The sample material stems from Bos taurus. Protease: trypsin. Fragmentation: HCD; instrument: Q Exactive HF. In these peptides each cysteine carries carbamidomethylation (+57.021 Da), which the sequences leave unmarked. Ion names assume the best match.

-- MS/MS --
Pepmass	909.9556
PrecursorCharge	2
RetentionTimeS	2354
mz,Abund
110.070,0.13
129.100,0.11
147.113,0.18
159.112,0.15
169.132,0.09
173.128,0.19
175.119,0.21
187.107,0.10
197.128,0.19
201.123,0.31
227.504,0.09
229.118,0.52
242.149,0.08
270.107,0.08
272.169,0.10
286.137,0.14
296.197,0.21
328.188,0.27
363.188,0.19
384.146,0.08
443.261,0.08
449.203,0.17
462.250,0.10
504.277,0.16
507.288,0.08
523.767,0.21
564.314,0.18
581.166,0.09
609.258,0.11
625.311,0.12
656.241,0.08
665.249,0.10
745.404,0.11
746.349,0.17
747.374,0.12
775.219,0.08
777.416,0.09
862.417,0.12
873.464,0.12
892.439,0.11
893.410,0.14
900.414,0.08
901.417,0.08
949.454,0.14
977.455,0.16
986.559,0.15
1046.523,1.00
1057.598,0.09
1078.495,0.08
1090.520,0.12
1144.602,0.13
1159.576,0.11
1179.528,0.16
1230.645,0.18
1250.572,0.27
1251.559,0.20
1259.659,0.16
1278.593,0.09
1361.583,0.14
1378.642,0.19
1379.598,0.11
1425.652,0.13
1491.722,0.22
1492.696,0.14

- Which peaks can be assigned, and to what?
  175.12 [y1 +R], 504.28 [y4 +ESI], 862.42 [y7 +DKD], 977.46 [y8 +D], 1090.52 [y9 +L], 1250.57 [y10 +C], 1378.64 [y11 +Q], 1491.72 [y12 +L], 746.35 [y12++], 229.12 [b2 +DL], 328.19 [b3 +V], 1361.58 [y11-NH3], 201.12 [a2]

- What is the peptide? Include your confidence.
  - DLVLQCLDDKDESIR (90%)

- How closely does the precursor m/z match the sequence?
  The calculated m/z is 909.9487, so the error is +7.5 ppm.

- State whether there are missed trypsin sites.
  Total missed: 1 (after K10).

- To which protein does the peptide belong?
  AP-3 complex subunit delta-1 (AP3D1, Q865S1), residues 343 to 357.